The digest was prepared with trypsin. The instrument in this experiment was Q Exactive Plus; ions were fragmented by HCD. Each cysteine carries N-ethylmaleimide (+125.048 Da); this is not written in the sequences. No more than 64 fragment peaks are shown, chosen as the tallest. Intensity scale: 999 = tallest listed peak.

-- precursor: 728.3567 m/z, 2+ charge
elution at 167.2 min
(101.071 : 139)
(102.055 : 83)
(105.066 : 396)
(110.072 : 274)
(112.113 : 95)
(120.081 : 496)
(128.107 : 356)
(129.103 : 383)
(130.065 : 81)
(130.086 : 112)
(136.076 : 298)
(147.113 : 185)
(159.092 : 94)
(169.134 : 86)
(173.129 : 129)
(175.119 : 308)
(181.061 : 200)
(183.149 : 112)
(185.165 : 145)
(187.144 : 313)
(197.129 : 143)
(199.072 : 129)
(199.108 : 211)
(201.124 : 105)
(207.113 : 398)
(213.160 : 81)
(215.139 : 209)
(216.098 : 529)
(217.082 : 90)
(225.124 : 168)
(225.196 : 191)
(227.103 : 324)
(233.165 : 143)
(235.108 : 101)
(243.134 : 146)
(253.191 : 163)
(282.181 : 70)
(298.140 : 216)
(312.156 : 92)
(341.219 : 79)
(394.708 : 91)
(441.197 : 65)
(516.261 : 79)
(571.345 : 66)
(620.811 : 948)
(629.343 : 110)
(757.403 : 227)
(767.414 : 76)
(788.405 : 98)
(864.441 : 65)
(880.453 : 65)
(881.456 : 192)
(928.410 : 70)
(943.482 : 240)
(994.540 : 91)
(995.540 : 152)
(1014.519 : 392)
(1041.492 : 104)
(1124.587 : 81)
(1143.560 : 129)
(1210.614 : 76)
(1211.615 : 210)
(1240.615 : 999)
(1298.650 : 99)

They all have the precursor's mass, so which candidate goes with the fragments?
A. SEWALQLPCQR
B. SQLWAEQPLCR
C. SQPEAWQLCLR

Answer: C

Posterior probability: 0.99
Fragment ions: y9 1240.615, y9^2 620.811, b2 216.098, y7 1014.519, y1 175.119, y6 943.482, y5 757.403, internal-PEA 298.140, Q immonium 101.071, y8 1143.560, b2-NH3 199.072, y4 629.343, W immonium 159.092, E immonium 102.055, y3 516.261